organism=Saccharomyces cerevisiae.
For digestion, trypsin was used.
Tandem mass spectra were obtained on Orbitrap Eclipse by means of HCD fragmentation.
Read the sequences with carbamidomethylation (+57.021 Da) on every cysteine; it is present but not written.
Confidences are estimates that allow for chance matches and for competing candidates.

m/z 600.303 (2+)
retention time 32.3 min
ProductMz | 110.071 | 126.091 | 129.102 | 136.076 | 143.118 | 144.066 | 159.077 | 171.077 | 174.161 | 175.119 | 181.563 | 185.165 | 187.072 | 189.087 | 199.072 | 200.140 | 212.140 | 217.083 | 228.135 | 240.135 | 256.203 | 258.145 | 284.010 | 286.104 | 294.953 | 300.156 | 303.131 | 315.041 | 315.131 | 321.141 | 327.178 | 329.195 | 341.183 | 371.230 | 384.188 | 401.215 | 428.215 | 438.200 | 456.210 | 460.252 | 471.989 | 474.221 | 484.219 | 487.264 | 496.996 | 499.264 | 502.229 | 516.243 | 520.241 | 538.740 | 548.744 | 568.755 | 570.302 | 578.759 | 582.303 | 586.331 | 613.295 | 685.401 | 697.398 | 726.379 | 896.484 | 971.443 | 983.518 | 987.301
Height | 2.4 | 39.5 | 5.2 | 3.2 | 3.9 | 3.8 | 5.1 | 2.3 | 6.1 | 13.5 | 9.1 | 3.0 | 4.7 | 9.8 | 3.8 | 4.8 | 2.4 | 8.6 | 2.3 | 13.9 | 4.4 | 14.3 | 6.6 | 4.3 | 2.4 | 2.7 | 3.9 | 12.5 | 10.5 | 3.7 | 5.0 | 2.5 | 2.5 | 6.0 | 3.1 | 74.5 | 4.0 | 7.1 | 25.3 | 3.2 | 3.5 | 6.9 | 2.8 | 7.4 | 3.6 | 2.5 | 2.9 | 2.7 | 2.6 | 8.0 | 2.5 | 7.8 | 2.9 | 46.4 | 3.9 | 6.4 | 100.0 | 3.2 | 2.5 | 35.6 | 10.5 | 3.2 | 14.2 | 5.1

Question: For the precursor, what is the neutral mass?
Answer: It comes to 1198.591 Da, via (m/z − 1.00728) × 2.

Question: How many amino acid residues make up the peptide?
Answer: Residue count: 10.

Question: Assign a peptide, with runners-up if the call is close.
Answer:
* DTSK(+42.01)LPDPER	secure

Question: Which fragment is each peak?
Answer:
ion	m/z
y5	613.30
y3	401.22
imm(K(ac)-NH3)	126.09
y6	726.38
b4-H2O	456.21
SK(+42.01) internal	258.15
y8	983.52
SK(+42.01)-H2O internal	240.14
y1	175.12
y7	896.48
a2	189.09
b2	217.08
b4	474.22
SK(+42.01)L internal	371.23
b3-H2O	286.10
imm(K(ac))	143.12
b2-H2O	199.07
y3-NH3	384.19
y4	516.24

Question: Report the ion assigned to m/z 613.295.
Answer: The m/z 613.295 peak is y5, meaning the last 5 residues (PDPER), charge 1+.